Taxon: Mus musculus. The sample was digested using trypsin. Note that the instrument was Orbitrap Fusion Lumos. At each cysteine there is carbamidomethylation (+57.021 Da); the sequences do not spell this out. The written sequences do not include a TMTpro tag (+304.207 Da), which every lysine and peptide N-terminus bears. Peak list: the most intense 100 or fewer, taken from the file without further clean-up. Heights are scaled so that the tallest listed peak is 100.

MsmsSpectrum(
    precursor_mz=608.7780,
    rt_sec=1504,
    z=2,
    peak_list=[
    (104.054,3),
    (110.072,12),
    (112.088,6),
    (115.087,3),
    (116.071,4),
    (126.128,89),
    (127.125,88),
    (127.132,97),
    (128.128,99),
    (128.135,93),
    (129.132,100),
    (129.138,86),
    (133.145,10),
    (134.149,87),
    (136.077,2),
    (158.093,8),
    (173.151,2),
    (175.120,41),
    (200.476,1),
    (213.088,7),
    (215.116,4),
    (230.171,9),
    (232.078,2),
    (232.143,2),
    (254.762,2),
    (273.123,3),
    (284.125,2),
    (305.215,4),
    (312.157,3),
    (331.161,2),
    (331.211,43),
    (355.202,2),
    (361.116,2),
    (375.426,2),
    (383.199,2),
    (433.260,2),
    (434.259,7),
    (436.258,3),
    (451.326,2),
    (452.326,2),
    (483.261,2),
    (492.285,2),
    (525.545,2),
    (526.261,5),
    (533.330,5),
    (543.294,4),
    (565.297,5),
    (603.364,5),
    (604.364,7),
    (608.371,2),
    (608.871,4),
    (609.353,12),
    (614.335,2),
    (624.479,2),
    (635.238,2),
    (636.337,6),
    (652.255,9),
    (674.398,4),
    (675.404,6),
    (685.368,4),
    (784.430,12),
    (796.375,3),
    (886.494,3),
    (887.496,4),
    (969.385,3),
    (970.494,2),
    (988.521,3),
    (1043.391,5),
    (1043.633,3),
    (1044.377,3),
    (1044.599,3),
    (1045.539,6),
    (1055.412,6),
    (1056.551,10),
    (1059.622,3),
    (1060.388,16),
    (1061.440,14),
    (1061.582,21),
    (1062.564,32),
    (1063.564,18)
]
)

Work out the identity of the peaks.
175.120 y1
652.255 y5
436.258 b1
565.297 b2
636.337 b3
796.375 b4
158.093 y1-17
273.123 y2-17
635.238 y5-17
361.116 internal EAC
104.054 Imm-M
112.088 Imm-R-17
305.215 whole tag
126.128 reporter ion
127.125 reporter ion
127.132 reporter ion
128.128 reporter ion
128.135 reporter ion
129.132 reporter ion
129.138 reporter ion
133.145 reporter ion
134.149 reporter ion

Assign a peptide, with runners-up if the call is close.
MEACMDR
Conf.: 0.90

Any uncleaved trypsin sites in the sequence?
Zero missed sites.

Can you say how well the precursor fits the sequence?
With a calculated m/z of 608.7758, the error comes to +3.6 ppm.

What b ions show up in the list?
b1, b2, b3 and b4.